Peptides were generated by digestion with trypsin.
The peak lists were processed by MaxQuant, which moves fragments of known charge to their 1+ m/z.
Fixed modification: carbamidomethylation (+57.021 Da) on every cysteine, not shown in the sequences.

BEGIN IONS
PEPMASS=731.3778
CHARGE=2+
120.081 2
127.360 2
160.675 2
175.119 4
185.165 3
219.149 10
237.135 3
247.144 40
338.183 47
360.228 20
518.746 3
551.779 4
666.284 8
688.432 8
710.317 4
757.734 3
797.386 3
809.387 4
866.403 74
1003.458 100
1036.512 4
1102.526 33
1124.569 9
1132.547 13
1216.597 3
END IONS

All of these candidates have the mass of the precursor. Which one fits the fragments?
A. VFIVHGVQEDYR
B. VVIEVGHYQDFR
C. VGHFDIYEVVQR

A, i.e. VFIVHGVQEDYR. Matching the b and y ions to the spectrum gives 10 for A, 1 for B and 1 for C.

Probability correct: 99%
Peak annotations:
ion	m/z
imm. F	120.081
y1	175.119
a2	219.149
int. VH	237.135
b2	247.144
y2	338.183
b3	360.228
y5	710.317
y6	809.387
y7	866.403
y8	1003.458
y9	1102.526
b10	1124.569